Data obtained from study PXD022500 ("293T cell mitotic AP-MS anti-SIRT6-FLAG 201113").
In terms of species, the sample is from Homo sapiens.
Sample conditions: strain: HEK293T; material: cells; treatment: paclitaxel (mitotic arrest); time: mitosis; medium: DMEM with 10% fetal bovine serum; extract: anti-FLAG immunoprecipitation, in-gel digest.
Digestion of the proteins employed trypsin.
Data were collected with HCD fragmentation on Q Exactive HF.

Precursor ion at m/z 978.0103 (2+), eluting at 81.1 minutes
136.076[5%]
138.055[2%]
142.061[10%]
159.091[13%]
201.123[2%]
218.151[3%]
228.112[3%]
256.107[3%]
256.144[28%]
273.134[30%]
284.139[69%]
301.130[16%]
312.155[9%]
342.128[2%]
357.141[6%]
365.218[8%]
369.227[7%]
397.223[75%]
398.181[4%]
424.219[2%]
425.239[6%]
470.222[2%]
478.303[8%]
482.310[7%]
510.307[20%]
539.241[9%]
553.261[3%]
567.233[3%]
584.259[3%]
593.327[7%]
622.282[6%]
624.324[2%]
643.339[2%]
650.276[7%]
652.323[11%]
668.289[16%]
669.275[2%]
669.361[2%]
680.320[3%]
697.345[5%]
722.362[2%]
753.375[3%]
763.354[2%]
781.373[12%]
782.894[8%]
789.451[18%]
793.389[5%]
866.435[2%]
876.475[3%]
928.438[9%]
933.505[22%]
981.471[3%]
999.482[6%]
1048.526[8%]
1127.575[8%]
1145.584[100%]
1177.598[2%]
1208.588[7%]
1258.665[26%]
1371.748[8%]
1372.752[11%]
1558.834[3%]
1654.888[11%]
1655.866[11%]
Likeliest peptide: [Carbamidomethyl]-GWPWLLPDGSPVDIFAK (70%) or none of these (30%)
Assignments:
136.076[5%] ?
138.055[2%] ?
142.061[10%] ?
159.091[13%] immonium W
201.123[2%] y2-NH3
218.151[3%] y2
228.112[3%] ?
256.107[3%] ?
256.144[28%] internal-WP-CO
273.134[30%] a2
284.139[69%] internal-WP
301.130[16%] b2
312.155[9%] internal-PVD
342.128[2%] ?
357.141[6%] internal-PDGS
365.218[8%] y3
369.227[7%] ?
397.223[75%] internal-PWL
398.181[4%] b3
424.219[2%] ?
425.239[6%] internal-PVDI
470.222[2%] ?
478.303[8%] y4
482.310[7%] ?
510.307[20%] internal-PWLL
539.241[9%] ?
553.261[3%] internal-PDGSPV
567.233[3%] ?
584.259[3%] b4
593.327[7%] y5
622.282[6%] ?
624.324[2%] ?
643.339[2%] ?
650.276[7%] ?
652.323[11%] ?
668.289[16%] ?
669.275[2%] ?
669.361[2%] ?
680.320[3%] ?
697.345[5%] b5
722.362[2%] ?
753.375[3%] ?
763.354[2%] ?
781.373[12%] ?
782.894[8%] ?
789.451[18%] y7
793.389[5%] ?
866.435[2%] ?
876.475[3%] y8
928.438[9%] ?
933.505[22%] y9
981.471[3%] ?
999.482[6%] ?
1048.526[8%] y10
1127.575[8%] y11-H2O
1145.584[100%] y11
1177.598[2%] ?
1208.588[7%] ?
1258.665[26%] y12
1371.748[8%] y13
1372.752[11%] y13 13C
1558.834[3%] ?
1654.888[11%] y15
1655.866[11%] ?